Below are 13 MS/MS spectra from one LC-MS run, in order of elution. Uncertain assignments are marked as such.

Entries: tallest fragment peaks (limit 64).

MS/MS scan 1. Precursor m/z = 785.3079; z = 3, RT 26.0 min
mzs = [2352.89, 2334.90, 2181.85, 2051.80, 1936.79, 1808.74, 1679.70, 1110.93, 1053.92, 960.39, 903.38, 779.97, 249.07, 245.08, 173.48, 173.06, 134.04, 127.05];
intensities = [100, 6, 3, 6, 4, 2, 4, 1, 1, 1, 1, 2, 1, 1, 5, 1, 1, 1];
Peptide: GDEDEEAESATGKRAAEDDEDD
Confidence: possible, 60%
Alternative assignments: other, possible, 40%
Fragment annotation: y16 1679.70; y20 2181.85; y17 1808.74; y18-H2O++ 960.39; b2 173.06; y2 249.07; b21++ 1110.93; y1 134.04

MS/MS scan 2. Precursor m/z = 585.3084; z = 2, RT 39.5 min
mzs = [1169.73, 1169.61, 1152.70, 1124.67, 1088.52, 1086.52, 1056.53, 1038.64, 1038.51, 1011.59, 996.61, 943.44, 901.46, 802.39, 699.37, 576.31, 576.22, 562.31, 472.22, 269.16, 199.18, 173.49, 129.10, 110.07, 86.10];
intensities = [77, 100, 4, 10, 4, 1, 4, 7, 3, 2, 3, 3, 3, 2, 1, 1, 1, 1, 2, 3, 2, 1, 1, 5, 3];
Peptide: LLDEHGHVHI
Confidence: probable, 90%
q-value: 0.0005
Stretches of unproven order: D3-E4, G6-H7
Fragment annotation: parent 1169.61; imm H 110.07; y9 1056.53; y8 943.44; imm L/I 86.10; b8 901.46; y2 269.16; b9 1038.51; a2 199.18; b7 802.39; y8++ 472.22; y6 699.37; y5 562.31; parent-H2O++ 576.31

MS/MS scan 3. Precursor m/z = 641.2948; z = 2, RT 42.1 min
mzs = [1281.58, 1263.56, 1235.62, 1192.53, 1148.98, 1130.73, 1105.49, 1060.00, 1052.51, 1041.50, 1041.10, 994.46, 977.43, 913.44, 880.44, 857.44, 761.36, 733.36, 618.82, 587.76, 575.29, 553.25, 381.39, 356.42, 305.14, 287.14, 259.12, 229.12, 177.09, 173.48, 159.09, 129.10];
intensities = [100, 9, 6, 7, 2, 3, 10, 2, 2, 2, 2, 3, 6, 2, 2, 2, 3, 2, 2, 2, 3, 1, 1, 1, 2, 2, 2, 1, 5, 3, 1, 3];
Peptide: KLGEM(ox)WSEQSA
Confidence: confident, 99%
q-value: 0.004
Stretches of unproven order: K1-M5, S7-E8
Fragment annotation: parent 1281.58; b9 1105.49; b10 1192.53; b8 977.43; y2 177.09; b6 761.36; b5 575.29; y3-H2O 287.14; y3 305.14; b9-CH4SO 1041.50; b10-H2O++ 587.76; b8-CH4SO 913.44; imm W 159.09; b9++ 553.25

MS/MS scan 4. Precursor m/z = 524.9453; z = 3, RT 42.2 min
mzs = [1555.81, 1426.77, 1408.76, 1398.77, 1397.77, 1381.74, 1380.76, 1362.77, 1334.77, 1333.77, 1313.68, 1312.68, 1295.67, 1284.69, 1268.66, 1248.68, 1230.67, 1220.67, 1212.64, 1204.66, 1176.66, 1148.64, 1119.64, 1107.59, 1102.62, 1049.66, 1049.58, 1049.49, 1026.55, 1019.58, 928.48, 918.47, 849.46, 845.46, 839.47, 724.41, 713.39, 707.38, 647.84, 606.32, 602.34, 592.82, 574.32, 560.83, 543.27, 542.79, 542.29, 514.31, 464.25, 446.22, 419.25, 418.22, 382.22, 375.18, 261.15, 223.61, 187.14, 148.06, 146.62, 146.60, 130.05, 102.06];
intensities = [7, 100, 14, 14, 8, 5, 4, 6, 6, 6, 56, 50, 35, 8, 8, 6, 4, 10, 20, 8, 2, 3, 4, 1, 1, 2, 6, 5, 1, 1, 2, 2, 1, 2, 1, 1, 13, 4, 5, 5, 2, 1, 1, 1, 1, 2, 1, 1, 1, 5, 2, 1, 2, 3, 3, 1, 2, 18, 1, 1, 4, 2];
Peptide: RM(ox)AAPIDRVGQTIE
Confidence: confident, 99%
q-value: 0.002
Stretches of unproven order: R1-A3, I6-R8
Fragment annotation: b12 isotope 1313.68; b12 1312.68; y1 148.06; b13++ 713.39; a12 1284.69; b12-CH4SO 1248.68; b12-H2O++ 647.84; b11++ 606.32; b4 446.22; y1-H2O 130.05; b7-CH4SO 707.38; y2 261.15; b3 375.18; b4-CH4SO 382.22; imm E 102.06; b8++ 464.25; b9 1026.55; b10-CH4SO 1019.58; b10++ 542.29; b5 543.27; b4++ 223.61; a4 418.22

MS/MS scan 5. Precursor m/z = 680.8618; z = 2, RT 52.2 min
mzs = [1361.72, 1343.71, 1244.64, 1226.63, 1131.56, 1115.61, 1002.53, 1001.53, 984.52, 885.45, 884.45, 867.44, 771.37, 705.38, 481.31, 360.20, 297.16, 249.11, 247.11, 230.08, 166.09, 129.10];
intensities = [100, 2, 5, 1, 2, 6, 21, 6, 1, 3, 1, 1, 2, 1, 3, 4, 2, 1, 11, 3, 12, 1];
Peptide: VM(ox)IPAQSKDGSIV
Confidence: probable, 90%
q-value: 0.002
Stretches of unproven order: V1-M2, P4-Q6, S7-V13
Fragment annotation: b2 247.11; y10 1001.53; y12-NH3 1244.64; b3 360.20; b12-NH3 1226.63; y10-NH3 984.52; y7 705.38

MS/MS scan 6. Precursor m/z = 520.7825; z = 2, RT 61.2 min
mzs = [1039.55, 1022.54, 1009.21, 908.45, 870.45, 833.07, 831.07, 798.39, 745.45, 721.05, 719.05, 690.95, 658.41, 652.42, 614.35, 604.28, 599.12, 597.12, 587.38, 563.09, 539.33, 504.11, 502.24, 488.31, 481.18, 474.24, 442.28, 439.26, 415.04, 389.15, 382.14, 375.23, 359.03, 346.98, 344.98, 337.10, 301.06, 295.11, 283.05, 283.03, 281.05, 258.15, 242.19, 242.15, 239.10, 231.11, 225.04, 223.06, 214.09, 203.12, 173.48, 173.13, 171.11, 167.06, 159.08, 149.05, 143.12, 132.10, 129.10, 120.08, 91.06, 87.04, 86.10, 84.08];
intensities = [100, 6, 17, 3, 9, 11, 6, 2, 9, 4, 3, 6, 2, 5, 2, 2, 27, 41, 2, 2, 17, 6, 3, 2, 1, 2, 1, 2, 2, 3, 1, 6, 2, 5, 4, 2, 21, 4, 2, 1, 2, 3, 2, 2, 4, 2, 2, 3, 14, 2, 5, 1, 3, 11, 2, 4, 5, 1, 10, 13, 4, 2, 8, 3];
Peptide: AVCDIPPRGL
Confidence: probable, 90%
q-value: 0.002
Stretches of unproven order: A1-V2, C3-D4, P7-G9
Fragment annotation: y5 539.33; y8 870.45; imm L/I 86.10; y6 652.42; a2 143.12; b2 171.11; b4 389.15; b5 502.24; a5 474.24; y4 442.28; y1 132.10

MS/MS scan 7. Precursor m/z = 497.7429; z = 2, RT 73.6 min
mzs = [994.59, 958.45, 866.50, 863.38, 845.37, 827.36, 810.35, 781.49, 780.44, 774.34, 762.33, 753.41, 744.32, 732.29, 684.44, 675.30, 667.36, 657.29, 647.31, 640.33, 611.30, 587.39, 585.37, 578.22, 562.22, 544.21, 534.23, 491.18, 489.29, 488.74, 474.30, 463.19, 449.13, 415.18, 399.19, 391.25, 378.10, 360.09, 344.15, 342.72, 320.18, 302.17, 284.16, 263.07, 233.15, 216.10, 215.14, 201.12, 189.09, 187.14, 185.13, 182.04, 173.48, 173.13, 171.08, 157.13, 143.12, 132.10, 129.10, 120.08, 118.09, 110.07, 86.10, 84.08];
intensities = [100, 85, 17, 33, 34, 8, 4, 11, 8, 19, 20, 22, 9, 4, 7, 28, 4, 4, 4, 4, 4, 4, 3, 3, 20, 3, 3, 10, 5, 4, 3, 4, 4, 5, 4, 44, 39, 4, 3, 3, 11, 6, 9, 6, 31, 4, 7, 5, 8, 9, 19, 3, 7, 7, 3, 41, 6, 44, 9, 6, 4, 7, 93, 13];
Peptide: ALDDM(ox)ISTL
Confidence: confident, 99%
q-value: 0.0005
Stretches of unproven order: A1-L2
Fragment annotation: imm L/I 86.10; y1 132.10; a2 157.13; internal DDM(ox) 378.10; b8-H2O 845.37; b8 863.38; y2 233.15; b6 675.30; b5 562.22; b7 762.33; b2 185.13; y3 320.18; internal LDDM(ox) 491.18; b7-H2O 744.32; internal ST 189.09; y2-H2O 215.14; internal IS-CO 173.13; internal DM(ox) 263.07; y3-H2O 302.17; internal IS 201.12; b4 415.18; a6 647.31; b6-CH4SO 611.30; y7 810.35; internal DM(ox)IS 463.19; parent-H2O++ 488.74; b6-H2O 657.29; internal LDD 344.15; b5-H2O 544.21; internal ST-H2O 171.08

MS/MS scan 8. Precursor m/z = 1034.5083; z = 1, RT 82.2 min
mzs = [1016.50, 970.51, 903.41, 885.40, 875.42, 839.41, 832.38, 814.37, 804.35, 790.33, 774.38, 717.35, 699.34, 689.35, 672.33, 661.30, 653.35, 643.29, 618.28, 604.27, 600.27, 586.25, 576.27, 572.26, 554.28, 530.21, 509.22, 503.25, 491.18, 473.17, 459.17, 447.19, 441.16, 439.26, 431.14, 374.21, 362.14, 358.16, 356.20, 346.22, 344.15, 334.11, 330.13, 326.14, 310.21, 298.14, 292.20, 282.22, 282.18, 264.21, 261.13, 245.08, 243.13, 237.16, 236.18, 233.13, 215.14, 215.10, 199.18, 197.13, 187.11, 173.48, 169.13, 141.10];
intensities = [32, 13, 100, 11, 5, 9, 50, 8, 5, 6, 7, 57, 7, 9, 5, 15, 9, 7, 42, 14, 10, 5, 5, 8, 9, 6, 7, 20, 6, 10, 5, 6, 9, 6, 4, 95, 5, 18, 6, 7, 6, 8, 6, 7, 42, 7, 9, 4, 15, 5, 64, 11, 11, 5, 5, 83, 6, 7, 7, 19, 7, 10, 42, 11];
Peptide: M(ox)LIEDVDAL
Confidence: confident, 99%
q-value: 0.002
Stretches of unproven order: M1-L2
Fragment annotation: b8 903.41; b3 374.21; a2 233.13; b2 261.13; b6 717.35; b7 832.38; b5 618.28; b3-CH4SO 310.21; parent-H2O 1016.50; b4 503.25; b2-CH4SO 197.13; internal IED 358.16; y6 661.30; parent-CH4SO 970.51; internal ED 245.08; b8-H2O 885.40; internal IE 243.13; b5-H2O 600.27; b8-CH4SO 839.41; a6 689.35; b5-CH4SO 554.28; b6-CH4SO 653.35; b7-H2O 814.37; internal DV 215.10; a3 346.22; internal DV-CO 187.11; internal EDV-H2O 326.14; y6-H2O 643.29; b6-H2O 699.34; y7 774.38; internal DVD 330.13; internal EDV 344.15; b4-CH4SO 439.26; internal IE-CO 215.14; a8 875.42; internal EDVD 459.17

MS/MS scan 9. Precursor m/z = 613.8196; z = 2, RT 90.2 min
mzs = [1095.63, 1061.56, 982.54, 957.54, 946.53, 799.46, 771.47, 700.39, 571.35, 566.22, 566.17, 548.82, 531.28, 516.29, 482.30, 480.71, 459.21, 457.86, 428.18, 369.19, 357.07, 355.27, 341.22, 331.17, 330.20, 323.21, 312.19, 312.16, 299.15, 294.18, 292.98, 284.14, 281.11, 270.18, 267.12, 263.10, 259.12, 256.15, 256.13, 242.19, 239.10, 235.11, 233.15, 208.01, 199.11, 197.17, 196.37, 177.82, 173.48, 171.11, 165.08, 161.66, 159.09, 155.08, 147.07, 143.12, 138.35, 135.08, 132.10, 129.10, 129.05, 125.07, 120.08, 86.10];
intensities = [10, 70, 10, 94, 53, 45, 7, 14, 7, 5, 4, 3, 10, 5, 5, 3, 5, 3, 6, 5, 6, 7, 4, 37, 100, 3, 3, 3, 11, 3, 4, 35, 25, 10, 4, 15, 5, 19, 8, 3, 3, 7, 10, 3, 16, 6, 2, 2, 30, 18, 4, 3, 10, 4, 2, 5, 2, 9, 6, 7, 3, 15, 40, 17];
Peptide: KLLSEEVFDF
Confidence: confident, 99%
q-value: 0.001
Stretches of unproven order: K1-L2, S4-E5
Fragment annotation: b9 1061.56; b8 946.53; b7 799.46; imm F 120.08; y2 281.11; imm L/I 86.10; y2-H2O 263.10; b6 700.39; b9++ 531.28; b5 571.35; b3 355.27; a7 771.47; y3 428.18; internal LSEE 459.21; b2 242.19

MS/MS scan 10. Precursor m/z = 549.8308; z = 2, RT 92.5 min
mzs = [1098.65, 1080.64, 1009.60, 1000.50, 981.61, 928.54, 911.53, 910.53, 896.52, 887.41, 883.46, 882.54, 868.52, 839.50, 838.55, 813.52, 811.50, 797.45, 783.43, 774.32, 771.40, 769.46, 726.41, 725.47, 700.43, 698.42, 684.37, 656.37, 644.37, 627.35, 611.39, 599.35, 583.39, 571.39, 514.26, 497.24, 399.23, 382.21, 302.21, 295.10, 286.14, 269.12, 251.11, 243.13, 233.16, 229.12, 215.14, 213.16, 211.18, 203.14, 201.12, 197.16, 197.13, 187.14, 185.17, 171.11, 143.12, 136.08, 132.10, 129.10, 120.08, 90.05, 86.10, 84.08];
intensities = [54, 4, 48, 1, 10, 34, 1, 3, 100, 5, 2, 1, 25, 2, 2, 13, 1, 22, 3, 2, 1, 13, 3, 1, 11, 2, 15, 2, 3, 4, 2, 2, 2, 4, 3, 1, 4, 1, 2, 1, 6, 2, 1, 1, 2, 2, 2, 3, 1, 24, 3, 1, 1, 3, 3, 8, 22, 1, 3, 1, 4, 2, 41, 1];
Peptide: GLDLERLVLA
Confidence: confident, 99%
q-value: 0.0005
Stretches of unproven order: G1-L2
Fragment annotation: b8 896.52; parent 1098.65; b9 1009.60; imm L/I 86.10; y8 928.54; a8 868.52; y2 203.14; b7 797.45; a2 143.12; b6 684.37; y7 813.52; a7 769.46; y6 700.43; a9 981.61; b2 171.11; b3 286.14; y5 571.39; internal DLER 514.26; internal LV 213.16; internal LV-CO 185.17; internal LD-CO 201.12; y8-H2O 910.53; internal LD 229.12; y3 302.21; internal LE-CO 215.14; y1 90.05; a6 656.37; y8-NH3 911.53; internal LE 243.13

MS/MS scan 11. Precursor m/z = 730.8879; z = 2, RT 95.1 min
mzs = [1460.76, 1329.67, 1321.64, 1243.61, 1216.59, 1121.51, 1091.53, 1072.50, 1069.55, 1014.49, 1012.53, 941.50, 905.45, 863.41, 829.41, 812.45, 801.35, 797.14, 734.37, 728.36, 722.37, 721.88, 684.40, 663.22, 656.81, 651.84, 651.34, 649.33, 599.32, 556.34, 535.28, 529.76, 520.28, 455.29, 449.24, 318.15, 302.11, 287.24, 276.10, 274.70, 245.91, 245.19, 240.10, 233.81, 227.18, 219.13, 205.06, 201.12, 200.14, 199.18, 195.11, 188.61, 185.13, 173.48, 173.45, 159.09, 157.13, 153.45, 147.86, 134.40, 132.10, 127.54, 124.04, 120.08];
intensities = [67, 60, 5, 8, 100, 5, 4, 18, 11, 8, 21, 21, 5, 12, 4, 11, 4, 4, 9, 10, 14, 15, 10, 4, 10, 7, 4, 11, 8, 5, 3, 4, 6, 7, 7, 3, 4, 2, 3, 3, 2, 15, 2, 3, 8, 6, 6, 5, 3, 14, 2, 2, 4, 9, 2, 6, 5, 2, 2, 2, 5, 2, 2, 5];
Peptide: LLLDTQQEAGM(ox)LL
Confidence: confident, 99%
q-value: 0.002
Stretches of unproven order: none
Fragment annotation: b11 1216.59; b12 1329.67; b8 941.50; b9 1012.53; y2 245.19; parent-H2O++ 721.88; a2 199.18; parent-NH3++ 722.37; y6 649.33; b10 1069.55; b7 812.45; b6 684.40; b2 227.18; y4 449.24; b4 455.29; y5 520.28; internal GM(ox) 205.06; y1 132.10; y10 1121.51; b5 556.34; y8 905.45; internal GM(ox)L 318.15; internal AGM(ox) 276.10

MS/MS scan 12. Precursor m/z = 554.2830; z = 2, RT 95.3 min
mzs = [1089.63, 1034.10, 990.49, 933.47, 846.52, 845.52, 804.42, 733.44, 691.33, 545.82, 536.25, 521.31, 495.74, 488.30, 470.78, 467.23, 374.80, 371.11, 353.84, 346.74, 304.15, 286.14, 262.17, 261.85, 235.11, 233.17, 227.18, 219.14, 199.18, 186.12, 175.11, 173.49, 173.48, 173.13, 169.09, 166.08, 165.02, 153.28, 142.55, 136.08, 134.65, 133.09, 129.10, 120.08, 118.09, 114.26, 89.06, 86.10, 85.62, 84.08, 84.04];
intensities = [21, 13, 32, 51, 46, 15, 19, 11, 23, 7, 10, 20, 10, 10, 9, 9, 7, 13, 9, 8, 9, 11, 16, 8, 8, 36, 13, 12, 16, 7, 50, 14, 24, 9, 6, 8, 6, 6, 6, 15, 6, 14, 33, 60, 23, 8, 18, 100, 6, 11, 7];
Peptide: ILDDSFIEGV
Confidence: confident, 99%
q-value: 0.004
Stretches of unproven order: D3-F6
Fragment annotation: imm L/I 86.10; imm F 120.08; b8 933.47; y2 175.11; b9 990.49; b6 691.33; y1 118.09; b7 804.42; a2 199.18; b2 227.18; y3-H2O 286.14; y3 304.15; internal SF 235.11; imm E-H2O 84.04

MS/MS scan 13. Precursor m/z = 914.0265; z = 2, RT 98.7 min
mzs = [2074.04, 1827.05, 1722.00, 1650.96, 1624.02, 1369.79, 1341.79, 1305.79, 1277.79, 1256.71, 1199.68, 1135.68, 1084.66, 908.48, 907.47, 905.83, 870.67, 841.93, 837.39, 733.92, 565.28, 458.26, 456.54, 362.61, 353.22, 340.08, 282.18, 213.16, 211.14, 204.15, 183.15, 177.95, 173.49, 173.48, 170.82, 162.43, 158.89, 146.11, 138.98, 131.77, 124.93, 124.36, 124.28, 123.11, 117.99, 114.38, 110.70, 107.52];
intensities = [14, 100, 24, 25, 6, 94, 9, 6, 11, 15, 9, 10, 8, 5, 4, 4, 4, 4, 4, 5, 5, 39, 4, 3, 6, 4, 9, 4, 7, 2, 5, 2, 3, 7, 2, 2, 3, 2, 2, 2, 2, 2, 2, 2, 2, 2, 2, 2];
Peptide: VLLTM(ox)IARVADGLPLAAS
Confidence: probable, 90%
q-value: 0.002
Stretches of unproven order: V1-L2, L3-A10, L15-A16
Fragment annotation: parent 1827.05; b13 1369.79; y5 458.26; b16 1650.96; b17 1722.00; b12 1256.71; b11-CH4SO 1135.68; b11 1199.68; a13 1341.79; internal PLA 282.18; b10 1084.66; internal LP 211.14; internal PLAA 353.22; b13-CH4SO 1305.79; internal LP-CO 183.15; b14++ 733.92; b2 213.16

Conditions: Sample source (organism): Homo sapiens. Protease: none. The instrument was Orbitrap Fusion.